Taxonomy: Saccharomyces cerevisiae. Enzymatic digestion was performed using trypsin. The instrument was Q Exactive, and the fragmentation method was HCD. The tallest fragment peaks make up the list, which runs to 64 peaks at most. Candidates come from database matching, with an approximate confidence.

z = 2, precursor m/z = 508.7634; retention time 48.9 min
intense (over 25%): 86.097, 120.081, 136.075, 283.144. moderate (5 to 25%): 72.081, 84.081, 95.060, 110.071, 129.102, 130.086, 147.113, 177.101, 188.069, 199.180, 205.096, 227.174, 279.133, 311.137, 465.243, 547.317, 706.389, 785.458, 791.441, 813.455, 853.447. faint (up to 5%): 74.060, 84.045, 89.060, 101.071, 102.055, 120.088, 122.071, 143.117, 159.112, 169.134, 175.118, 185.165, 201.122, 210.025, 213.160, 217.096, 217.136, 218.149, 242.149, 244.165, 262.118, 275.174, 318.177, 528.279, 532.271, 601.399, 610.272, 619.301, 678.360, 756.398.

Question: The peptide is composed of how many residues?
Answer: Peptide length = 8 residues.

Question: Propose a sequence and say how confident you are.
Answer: YFLQFGNK (0.99)

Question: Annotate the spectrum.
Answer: 84.045 [imm(Q-NH3)], 84.081 [imm(K-NH3)], 86.097 [imm(L/I)], 101.071 [imm(Q)], 120.081 [imm(F)], 129.102 [y1-H2O], 130.086 [y1-NH3], 136.075 [imm(Y)], 147.113 [y1], 177.101 [int(FG-CO)], 205.096 [int(FG)], 242.149 [int(LQ)], 283.144 [a2], 311.137 [b2], 318.177 [y3], 465.243 [y4], 706.389 [y6], 853.447 [y7]

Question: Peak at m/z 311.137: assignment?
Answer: m/z 311.137 is assigned as b2, that is, the first 2 residues (YF), charge 1+.